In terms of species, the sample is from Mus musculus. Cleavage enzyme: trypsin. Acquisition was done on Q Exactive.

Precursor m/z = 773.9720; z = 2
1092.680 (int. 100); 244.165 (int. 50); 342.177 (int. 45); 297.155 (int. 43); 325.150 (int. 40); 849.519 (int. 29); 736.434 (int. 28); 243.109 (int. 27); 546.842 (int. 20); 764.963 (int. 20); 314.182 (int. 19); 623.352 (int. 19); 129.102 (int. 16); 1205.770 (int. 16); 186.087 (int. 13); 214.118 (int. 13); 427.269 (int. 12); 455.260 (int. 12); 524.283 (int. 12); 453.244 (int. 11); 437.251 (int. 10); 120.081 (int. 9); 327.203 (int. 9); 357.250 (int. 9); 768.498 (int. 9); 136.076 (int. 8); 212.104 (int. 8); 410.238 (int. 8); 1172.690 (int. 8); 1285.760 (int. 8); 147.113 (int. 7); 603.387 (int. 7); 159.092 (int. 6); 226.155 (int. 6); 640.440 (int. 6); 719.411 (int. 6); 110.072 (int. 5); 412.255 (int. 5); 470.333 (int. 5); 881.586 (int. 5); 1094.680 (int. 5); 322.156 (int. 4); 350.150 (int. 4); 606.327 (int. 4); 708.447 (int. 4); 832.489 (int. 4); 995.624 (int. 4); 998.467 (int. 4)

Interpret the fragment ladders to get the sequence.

The uncharged mass of the precursor at m/z 773.9720 (2+) is 1545.929 Da.

Reading the y ions from the C-terminus, with water plus a proton (19.018) as the start:
y1 147.113: +128.095 = K
y2 244.165: +97.052 = P
y3 357.250: +113.085 = L/I
y4 470.333: +113.083 = L/I
y6 640.440: +170.107 = a gap that could be A + V, or G + L/I
y7 768.498: +128.058 = Q
y8 881.586: +113.088 = L/I
y9 995.624: +114.038 = N
y10 1092.680: +97.056 = P
y11 1205.770: +113.090 = L/I
Whole peptide (MH+) minus the last y ion: 341.17 = residues not identified by this step

We read the b series from the N-terminus, starting from a proton (1.007):
b2 186.087: +185.080 = a gap that could be A + N, or G + Q
b3 243.109: +57.022 = G
b4 342.177: +99.068 = V
b5 455.260: +113.083 = L/I

Result: (185.080 Da)GVLPNLQ(170.107 Da)LLPK, incomplete where a mass is shown. Any L could be I.

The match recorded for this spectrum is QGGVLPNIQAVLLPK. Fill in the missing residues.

QG weighs 185.080, for the gap of 185.080.
AV weighs 170.106, for the gap of 170.107.
The whole peptide comes to 1545.924 Da, against 1545.929 measured.

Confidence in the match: 99%
Peak identities: 129.10 y1-H2O; 147.11 y1; 186.09 b2; 212.10 internal PN; 214.12 internal GGV; 226.16 y2-H2O; 243.11 b3; 244.17 y2; 314.18 a4; 325.15 b4-NH3; 327.20 internal GGVL; 342.18 b4; 357.25 y3; 412.26 internal IQAV; 427.27 a5; 437.25 b5-H2O; 453.24 internal PNIQ; 455.26 b5; 470.33 y4; 524.28 internal PNIQA; 546.84 y10²⁺; 603.39 y11²⁺; 623.35 internal PNIQAV; 640.44 y6; 764.96 precursor-H2O²⁺; 768.50 y7; 881.59 y8; 995.62 y9; 1092.68 y10; 1172.69 b12-H2O; 1205.77 y11; 1285.76 b13-H2O